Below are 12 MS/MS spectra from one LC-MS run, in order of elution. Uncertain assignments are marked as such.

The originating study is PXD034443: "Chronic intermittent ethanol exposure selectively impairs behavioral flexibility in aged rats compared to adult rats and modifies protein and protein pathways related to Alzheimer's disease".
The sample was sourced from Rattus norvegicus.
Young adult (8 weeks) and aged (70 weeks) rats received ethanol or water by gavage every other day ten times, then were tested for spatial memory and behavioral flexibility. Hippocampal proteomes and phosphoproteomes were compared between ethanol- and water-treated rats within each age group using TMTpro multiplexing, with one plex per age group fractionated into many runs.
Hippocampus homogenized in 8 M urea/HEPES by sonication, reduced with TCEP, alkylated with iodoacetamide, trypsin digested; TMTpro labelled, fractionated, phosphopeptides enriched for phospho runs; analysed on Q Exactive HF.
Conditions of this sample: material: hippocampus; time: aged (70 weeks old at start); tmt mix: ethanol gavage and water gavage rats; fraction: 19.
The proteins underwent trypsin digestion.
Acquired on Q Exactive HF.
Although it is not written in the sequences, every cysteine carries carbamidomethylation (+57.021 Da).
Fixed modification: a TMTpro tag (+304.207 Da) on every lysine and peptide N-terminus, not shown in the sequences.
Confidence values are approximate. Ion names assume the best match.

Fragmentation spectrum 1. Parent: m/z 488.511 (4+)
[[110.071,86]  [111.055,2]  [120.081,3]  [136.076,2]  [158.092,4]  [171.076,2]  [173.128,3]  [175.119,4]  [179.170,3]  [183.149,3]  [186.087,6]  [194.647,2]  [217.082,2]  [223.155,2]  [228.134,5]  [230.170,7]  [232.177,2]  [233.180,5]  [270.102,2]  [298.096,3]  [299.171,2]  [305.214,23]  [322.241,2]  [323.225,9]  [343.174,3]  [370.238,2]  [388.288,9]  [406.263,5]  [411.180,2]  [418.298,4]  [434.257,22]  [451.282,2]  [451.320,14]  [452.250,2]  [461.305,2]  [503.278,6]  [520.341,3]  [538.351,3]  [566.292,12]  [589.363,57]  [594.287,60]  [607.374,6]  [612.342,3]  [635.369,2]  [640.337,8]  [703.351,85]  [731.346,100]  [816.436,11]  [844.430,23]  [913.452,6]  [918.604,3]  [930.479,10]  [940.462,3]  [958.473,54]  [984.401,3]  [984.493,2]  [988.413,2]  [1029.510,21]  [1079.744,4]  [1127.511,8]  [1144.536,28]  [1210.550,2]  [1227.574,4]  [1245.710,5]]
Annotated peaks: y1 at 451.320, y2 at 538.351, y3 at 607.374, b1 at 434.257, b2 at 594.287, b3 at 731.346, b4 at 844.430, b5 at 958.473, b6 at 1029.510, b7 at 1144.536, y2-18 at 520.341, y3-18 at 589.363, b5-18 at 940.462, b7-17 at 1127.511, b8-18 at 1227.574, a1 at 406.263, a2 at 566.292, a3 at 703.351, a4 at 816.436, a5 at 930.479, int(NA-28) at 158.092, int(NA) at 186.087, int(DT) at 217.082, int(LN) at 228.134, int(CH-28) at 270.102, int(CH) at 298.096, int(LNA) at 299.171, int(CHL) at 411.180, imm H at 110.071, intact tag at 305.214
Potential peptides:
1. ECHLNADTVS[-18.0106]SK | about even
2. ECHLNADT[-18.0106]VSSK | less likely
3. ECHLNADTVSS[-18.0106]K | less likely
Organism: Rattus norvegicus

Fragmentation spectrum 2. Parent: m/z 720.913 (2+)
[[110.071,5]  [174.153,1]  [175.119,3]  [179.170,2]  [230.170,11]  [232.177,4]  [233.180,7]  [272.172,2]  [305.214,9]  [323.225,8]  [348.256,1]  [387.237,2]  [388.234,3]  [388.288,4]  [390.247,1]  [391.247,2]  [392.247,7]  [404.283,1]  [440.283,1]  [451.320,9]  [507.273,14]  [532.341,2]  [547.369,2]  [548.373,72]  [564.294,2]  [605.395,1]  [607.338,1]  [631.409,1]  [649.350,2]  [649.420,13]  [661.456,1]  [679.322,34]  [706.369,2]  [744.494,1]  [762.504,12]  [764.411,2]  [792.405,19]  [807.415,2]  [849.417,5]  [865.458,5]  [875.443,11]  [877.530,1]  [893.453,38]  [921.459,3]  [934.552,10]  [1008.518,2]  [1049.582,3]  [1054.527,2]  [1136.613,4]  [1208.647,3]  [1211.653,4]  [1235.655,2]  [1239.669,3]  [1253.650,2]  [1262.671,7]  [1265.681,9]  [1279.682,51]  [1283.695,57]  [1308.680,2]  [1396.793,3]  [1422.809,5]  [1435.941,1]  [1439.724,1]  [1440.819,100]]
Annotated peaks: y1 at 451.320, y2 at 548.373, y3 at 649.420, y4 at 762.504, y5 at 877.530, y6 at 934.552, y7 at 1049.582, b1 at 392.247, b2 at 507.273, b3 at 564.294, b4 at 679.322, b5 at 792.405, b6 at 893.453, y3-18 at 631.409, y4-18 at 744.494, b6-18 at 875.443, a5 at 764.411, a6 at 865.458, prec at 1440.819, intact tag at 305.214
Potential peptides:
1. SN[+0.9840]GDLTPK | almost certain
Organism: Rattus norvegicus

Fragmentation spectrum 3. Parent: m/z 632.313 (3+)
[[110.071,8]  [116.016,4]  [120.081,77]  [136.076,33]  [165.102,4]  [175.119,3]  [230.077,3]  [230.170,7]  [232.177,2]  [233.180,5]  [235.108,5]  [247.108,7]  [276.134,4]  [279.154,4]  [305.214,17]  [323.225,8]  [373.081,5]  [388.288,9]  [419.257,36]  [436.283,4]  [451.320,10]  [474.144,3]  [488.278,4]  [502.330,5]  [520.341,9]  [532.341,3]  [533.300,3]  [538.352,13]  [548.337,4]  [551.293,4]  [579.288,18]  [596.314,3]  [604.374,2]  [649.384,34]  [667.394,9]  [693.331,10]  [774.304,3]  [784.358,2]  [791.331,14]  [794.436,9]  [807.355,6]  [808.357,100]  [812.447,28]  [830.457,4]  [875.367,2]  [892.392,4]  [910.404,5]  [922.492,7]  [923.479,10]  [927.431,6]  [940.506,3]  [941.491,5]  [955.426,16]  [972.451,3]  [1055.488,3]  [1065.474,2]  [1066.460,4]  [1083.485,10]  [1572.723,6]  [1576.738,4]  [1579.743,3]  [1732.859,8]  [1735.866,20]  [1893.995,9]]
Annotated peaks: y1 at 451.320, y2 at 538.352, y3 at 649.384, y4 at 812.447, y5 at 940.506, b1 at 419.257, b2 at 579.288, b3 at 693.331, b4 at 808.357, b5 at 955.426, b6 at 1083.485, y2-18 at 520.341, y4-18 at 794.436, y5-18 at 922.492, y5-17 at 923.479, b4-17 at 791.331, b6-18 at 1065.474, b6-17 at 1066.460, a2 at 551.293, a5 at 927.431, a6 at 1055.488, int(ND) at 230.077, int(FQ) at 276.134, imm F at 120.081, imm Y at 136.076, intact tag at 305.214
Potential peptides:
1. NCNDFQYE[-18.0106]SK | about even
2. NCNDFQYES[-18.0106]K | less likely

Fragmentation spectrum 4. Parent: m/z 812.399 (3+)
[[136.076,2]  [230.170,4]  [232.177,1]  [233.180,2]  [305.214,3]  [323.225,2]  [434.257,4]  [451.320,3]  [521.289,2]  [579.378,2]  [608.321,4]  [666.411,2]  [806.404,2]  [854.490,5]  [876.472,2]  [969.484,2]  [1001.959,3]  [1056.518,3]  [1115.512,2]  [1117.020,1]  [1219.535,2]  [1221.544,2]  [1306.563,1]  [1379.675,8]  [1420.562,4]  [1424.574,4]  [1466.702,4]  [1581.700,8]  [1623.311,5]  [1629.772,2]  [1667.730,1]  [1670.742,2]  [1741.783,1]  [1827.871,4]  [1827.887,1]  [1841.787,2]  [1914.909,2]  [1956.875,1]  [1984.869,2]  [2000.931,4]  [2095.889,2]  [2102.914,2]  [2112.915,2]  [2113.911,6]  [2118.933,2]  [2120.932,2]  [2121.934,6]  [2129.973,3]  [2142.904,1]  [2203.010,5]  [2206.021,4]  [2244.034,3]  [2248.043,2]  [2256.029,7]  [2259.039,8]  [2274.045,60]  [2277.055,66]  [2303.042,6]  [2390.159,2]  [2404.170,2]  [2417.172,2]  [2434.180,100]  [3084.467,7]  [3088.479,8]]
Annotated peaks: y1 at 451.320, y3 at 579.378, y4 at 666.411, y6 at 854.490, y11 at 1379.675, y12 at 1466.702, y13 at 1629.772, y15 at 1827.871, y16 at 1914.909, b1 at 434.257, b2 at 521.289, b3 at 608.321, b6 at 969.484, b7 at 1056.518, b12 at 1581.700, b17 at 1984.869, a17 at 1956.875, imm Y at 136.076, intact tag at 305.214
Potential peptides:
1. ESSPTYSPGFSDSTSGAK and a sodium ion in place of a proton (+21.982 Da), position not fixed by the fragments | about even

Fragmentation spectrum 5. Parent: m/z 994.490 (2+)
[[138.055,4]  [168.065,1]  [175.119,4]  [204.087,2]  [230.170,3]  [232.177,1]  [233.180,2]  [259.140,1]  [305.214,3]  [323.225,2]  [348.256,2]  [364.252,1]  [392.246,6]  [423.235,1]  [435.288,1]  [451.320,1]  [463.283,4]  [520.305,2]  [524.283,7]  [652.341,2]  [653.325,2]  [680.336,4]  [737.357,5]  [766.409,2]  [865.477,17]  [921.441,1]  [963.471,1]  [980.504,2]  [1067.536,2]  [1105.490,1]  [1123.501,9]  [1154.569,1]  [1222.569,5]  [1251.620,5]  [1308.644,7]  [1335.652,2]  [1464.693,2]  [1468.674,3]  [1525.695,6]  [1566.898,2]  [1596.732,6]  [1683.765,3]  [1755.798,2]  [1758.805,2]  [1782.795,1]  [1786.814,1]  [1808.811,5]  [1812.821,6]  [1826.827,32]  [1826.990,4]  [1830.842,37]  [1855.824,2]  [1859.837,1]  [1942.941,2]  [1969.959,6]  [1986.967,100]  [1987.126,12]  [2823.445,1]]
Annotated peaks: y1 at 175.119, y3 at 423.235, y4 at 524.283, y5 at 653.325, y6 at 766.409, y7 at 865.477, y8 at 980.504, y9 at 1067.536, y10 at 1154.569, y11 at 1251.620, y12 at 1308.644, y13 at 1468.674, y14 at 1525.695, y15 at 1596.732, b1 at 392.246, b2 at 463.283, b3 at 520.305, b4 at 680.336, b5 at 737.357, b7 at 921.441, b9 at 1123.501, b10 at 1222.569, b11 at 1335.652, b12 at 1464.693, y2-17 at 259.140, y8-17 at 963.471, b9-18 at 1105.490, a1 at 364.252, a2 at 435.288, a4 at 652.341, intact tag at 305.214
Potential peptides:
1. SAGCGPSSDVIETFTR | almost certain
Organism: Rattus norvegicus

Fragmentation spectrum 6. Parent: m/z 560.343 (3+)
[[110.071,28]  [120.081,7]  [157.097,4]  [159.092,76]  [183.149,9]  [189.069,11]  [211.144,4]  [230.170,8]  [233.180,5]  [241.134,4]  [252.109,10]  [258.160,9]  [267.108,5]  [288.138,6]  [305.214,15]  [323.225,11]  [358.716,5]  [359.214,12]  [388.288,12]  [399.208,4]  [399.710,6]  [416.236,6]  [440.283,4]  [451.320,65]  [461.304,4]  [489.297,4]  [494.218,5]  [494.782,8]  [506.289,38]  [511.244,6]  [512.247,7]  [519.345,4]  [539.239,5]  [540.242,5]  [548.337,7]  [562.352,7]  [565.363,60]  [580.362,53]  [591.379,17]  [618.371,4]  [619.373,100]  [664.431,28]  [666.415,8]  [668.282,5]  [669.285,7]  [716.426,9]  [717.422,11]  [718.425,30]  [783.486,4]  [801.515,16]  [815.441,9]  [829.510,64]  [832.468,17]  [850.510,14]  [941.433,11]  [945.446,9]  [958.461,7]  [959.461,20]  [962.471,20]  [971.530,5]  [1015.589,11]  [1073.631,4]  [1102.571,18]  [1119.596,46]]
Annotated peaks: y1 at 451.320, y2 at 565.363, y3 at 664.431, y4 at 850.510, b2 at 506.289, b3 at 619.373, b4 at 716.426, b5 at 829.510, b6 at 1015.589, y2-17 at 548.337, a3 at 591.379, a5 at 801.515, int(LP-28) at 183.149, int(LP) at 211.144, imm W at 159.092, intact tag at 305.214
Potential peptides:
1. SNLPIWVNK | almost certain

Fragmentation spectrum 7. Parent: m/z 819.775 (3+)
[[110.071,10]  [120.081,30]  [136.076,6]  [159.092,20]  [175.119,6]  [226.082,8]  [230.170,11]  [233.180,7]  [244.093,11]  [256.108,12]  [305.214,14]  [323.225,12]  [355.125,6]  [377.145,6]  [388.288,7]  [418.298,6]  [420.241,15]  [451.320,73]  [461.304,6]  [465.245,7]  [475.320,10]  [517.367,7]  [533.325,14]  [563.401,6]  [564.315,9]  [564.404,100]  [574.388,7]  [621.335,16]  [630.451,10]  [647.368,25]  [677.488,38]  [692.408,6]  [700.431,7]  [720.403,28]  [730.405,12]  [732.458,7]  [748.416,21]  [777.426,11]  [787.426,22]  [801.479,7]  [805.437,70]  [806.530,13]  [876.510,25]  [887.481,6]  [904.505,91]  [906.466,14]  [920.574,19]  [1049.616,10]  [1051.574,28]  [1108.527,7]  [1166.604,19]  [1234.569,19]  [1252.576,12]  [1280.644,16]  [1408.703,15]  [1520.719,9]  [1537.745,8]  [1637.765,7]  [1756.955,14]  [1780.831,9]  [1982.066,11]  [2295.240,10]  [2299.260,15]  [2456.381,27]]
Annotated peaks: y1 at 451.320, y2 at 564.404, y3 at 677.488, y4 at 806.530, y5 at 920.574, y6 at 1049.616, b1 at 420.241, b2 at 533.325, b3 at 647.368, b4 at 748.416, b5 at 805.437, b6 at 904.505, b7 at 1051.574, b8 at 1166.604, b9 at 1280.644, b10 at 1408.703, b11 at 1537.745, b13 at 1780.831, b4-18 at 730.405, b5-18 at 787.426, b6-17 at 887.481, b11-17 at 1520.719, a6 at 876.510, int(EN-18) at 226.082, int(EN) at 244.093, int(FN[+0.9840]N) at 377.145, imm F at 120.081, intact tag at 305.214
Potential peptides:
1. DLNTGVFN[+0.9840]NQENEILK | highly likely
2. DLNTGVFNN[+0.9840]QENEILK | less likely
Organism: Rattus norvegicus

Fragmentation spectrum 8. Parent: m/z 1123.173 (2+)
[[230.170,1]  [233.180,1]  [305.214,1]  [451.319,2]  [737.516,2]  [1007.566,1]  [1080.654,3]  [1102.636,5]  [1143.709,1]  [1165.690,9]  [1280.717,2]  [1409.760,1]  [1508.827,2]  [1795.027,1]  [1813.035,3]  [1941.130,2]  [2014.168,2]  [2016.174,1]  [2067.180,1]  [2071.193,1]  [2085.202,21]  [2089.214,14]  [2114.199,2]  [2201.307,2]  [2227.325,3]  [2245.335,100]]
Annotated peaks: y1 at 451.319, y7 at 1143.709, y8 at 1280.717, y9 at 1409.760, y10 at 1508.827, b1 at 737.516, b4 at 1102.636, b10 at 1795.027, prec at 2245.335, intact tag at 305.214
Potential peptides:
1. KVEDLFLTFAK, carrying a sodium ion in place of a proton (+21.982 Da) at an undetermined site | about even

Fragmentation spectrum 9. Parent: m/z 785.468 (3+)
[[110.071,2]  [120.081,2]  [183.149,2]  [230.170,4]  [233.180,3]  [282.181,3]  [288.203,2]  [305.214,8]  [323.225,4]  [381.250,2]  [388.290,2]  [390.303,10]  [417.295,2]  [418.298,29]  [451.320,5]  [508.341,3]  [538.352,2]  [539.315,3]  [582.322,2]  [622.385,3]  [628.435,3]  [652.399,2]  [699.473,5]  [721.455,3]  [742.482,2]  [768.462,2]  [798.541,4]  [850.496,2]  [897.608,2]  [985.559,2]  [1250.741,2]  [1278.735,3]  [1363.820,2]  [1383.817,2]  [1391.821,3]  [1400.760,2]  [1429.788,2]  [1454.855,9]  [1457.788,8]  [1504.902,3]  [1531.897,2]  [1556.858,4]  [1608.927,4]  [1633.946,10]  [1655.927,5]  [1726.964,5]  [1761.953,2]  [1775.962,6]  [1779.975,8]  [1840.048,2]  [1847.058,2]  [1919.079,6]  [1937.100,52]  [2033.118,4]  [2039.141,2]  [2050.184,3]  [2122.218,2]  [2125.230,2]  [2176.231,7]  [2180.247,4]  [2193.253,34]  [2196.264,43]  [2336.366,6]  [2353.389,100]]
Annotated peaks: no ion series assigned
Potential peptides: none found

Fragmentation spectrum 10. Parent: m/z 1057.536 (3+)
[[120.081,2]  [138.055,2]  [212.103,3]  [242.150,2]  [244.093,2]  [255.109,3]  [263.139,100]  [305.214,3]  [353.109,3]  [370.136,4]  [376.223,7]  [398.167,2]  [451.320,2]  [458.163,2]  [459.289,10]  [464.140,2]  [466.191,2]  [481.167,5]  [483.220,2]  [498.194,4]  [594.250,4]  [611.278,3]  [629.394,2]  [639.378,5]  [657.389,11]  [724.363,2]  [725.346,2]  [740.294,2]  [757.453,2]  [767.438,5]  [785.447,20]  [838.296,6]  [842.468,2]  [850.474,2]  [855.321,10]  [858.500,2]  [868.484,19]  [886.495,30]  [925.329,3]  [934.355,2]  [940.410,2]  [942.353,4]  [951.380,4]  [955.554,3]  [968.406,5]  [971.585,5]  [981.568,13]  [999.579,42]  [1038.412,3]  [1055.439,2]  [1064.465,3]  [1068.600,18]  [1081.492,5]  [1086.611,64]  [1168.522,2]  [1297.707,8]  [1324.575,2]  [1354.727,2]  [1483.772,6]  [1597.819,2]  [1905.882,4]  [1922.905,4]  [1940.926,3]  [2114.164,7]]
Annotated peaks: y2 at 263.139, y3 at 376.223, b2 at 459.289, b4 at 657.389, b5 at 785.447, b6 at 886.495, b7 at 999.579, b8 at 1086.611, b10 at 1297.707, b11 at 1354.727, b12 at 1483.772, b13 at 1597.819, b16 at 1940.926, b4-18 at 639.378, b5-18 at 767.438, b6-18 at 868.484, b7-18 at 981.568, b8-18 at 1068.600, b16-18 at 1922.905, a4 at 629.394, a5 at 757.453, a6 at 858.500, a7 at 971.585, int(PN) at 212.103, int(IQ) at 242.150, int(EN) at 244.093, int(PNGE) at 398.167, int(NNND) at 458.163, imm F at 120.081, intact tag at 305.214
Potential peptides:
1. PGPTQTLSPNGENNNDIIQDNGTIIPF | almost certain
Organism: Rattus norvegicus

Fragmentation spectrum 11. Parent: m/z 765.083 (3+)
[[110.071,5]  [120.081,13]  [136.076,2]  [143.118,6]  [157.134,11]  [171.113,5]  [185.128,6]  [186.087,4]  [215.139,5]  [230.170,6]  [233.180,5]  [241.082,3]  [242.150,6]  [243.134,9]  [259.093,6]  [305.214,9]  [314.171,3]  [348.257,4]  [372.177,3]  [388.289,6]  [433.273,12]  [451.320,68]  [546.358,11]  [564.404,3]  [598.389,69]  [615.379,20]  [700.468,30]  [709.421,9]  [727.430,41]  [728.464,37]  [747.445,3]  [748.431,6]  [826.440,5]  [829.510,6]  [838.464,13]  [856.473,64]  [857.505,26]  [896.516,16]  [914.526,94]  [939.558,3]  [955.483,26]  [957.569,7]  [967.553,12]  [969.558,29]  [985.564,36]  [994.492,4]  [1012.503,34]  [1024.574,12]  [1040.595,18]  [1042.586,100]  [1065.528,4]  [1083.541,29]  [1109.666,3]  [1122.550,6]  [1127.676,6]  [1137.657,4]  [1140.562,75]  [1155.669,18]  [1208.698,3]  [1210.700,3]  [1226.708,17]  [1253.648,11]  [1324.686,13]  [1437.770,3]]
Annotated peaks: y1 at 451.320, y2 at 598.389, y3 at 727.430, y4 at 856.473, y5 at 969.558, y6 at 1040.595, y8 at 1210.700, b1 at 433.273, b2 at 546.358, b4 at 826.440, b5 at 955.483, b6 at 1012.503, b7 at 1083.541, b8 at 1140.562, b9 at 1253.648, b10 at 1324.686, b11 at 1437.770, y3-18 at 709.421, y4-18 at 838.464, b3-98 at 615.379, b4-98 at 728.464, b5-98 at 857.505, b6-98 at 914.526, b6-18 at 994.492, b7-98 at 985.564, b7-18 at 1065.528, b8-98 at 1042.586, b8-18 at 1122.550, b9-98 at 1155.669, b10-98 at 1226.708, int(GL-28) at 143.118, int(LA-28) at 157.134, int(GL) at 171.113, int(LA) at 185.128, int(GAG) at 186.087, int(LE-28) at 215.139, int(EE-18) at 241.082, int(AGL) at 242.150, int(LE) at 243.134, int(EE) at 259.093, int(AIE) at 314.171, int(IEE) at 372.177, imm F at 120.081, intact tag at 305.214
Potential peptides:
1. QLS[+79.9663]LEGAGLAIEEFK | almost certain
Organism: Rattus norvegicus

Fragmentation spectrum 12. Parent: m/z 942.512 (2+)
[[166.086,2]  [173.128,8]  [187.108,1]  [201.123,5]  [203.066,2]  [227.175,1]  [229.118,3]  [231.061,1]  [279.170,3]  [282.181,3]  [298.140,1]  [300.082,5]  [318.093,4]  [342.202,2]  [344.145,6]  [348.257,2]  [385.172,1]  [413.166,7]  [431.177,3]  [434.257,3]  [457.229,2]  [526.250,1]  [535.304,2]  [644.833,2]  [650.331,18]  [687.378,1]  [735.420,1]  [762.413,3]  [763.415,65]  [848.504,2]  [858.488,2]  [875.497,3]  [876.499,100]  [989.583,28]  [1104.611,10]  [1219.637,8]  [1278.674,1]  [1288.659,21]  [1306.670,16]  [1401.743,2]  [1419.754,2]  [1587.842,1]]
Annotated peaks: y1 at 166.086, y2 at 279.170, b1 at 434.257, b2 at 535.304, b3 at 650.331, b4 at 763.415, b5 at 876.499, b6 at 989.583, b7 at 1104.611, b8 at 1219.637, b9 at 1306.670, b10 at 1419.754, b5-18 at 858.488, b9-18 at 1288.659, b10-18 at 1401.743, b12-18 at 1587.842, a4 at 735.420, a5 at 848.504, a9 at 1278.674, int(SL-28) at 173.128, int(VS) at 187.108, int(SL) at 201.123, int(DS) at 203.066, int(LL) at 227.175, int(DL) at 229.118, int(DD) at 231.061, int(DDS-18) at 300.082, int(DDS) at 318.093, int(DLL) at 342.202, int(LDD) at 344.145, int(LDDS) at 431.177, int(LLDD) at 457.229
Potential peptides:
1. ETDLLLDDSLVSLF | almost certain
Organism: Rattus norvegicus